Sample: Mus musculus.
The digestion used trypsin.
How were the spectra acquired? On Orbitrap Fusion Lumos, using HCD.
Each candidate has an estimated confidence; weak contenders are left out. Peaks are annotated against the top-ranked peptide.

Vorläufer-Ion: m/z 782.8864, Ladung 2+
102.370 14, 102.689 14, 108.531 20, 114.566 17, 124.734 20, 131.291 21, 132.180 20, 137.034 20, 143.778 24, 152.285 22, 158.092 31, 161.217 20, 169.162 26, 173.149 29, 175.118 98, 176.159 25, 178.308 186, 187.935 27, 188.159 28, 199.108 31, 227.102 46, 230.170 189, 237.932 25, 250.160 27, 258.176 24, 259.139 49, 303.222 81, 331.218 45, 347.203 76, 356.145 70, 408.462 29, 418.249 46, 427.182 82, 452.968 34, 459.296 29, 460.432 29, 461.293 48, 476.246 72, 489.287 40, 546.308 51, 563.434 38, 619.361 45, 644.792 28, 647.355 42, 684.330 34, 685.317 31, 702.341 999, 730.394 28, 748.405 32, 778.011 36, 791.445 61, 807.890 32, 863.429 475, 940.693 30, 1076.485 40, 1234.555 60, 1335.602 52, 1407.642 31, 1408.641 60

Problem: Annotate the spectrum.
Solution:
  175.118 y1
  347.203 y3
  476.246 y4
  702.341 y6
  1076.485 y10
  1234.555 y12
  331.218 b1
  418.249 b2
  489.287 b3
  546.308 b4
  647.355 b5
  748.405 b6
  863.429 b7
  158.092 y1-NH3
  259.139 y2-NH3
  684.330 y6-H2O
  685.317 y6-NH3
  730.394 b6-H2O
  303.222 a1
  461.293 a3
  619.361 a5
  199.108 int. PE-CO
  227.102 int. PE
  356.145 int. PEE
  427.182 int. PEEA
  230.170 whole tag

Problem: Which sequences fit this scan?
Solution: (+229.16)-TSAGTTDPEEATR
Probability correct: 0.99

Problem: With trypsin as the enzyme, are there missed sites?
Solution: Count: 0.

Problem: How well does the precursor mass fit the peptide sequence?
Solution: We calculate m/z 782.8862, so the error is +0.2 ppm.

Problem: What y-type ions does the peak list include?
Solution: y1, y3, y4, y6, y10 and y12.